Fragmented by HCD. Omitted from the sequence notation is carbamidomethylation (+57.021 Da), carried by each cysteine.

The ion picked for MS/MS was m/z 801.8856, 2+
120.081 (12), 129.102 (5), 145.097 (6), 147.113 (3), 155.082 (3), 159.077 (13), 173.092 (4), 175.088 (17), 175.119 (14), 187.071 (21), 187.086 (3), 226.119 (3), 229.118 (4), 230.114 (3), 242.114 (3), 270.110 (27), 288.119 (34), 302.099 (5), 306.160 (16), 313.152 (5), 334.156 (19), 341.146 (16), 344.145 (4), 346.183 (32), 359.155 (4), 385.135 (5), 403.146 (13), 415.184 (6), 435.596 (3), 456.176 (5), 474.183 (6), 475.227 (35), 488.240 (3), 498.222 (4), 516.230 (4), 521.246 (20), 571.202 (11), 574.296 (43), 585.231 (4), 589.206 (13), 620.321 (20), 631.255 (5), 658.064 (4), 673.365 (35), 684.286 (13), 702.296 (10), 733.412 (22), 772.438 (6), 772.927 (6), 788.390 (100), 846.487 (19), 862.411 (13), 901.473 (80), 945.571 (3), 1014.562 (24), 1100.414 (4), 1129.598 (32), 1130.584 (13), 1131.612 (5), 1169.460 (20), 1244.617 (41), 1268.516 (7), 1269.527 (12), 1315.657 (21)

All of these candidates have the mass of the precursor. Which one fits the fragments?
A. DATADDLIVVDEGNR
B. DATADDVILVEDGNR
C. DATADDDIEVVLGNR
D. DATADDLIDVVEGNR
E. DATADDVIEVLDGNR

D = DATADDLIDVVEGNR. Tally of matched b and y ions: 15 for A, 11 for B, 11 for C, 17 for D and 13 for E.

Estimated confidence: very strong
Annotation: y1 +R 175.12; y3 +GN 346.18; y4 +E 475.23; y5 +V 574.30; y6 +V 673.37; y7 +D 788.39; y8 +I 901.47; y9 +L 1014.56; y10 +D 1129.60; y11 +D 1244.62; y12 +A 1315.66; b2 +DA 187.07; b3 +T 288.12; b4 +A 359.16; b5 +D 474.18; b6 +D 589.21; b7 +L 702.30; b3-H2O 270.11; b4-H2O 341.15; b5-H2O 456.18; b6-H2O 571.20; b7-H2O 684.29; a2 159.08; internal AT-CO 145.10; internal AT-H2O 155.08; internal AT 173.09; internal DL 229.12; internal ADD 302.10; internal DDL 344.15; internal TADD 403.15; internal ADDL 415.18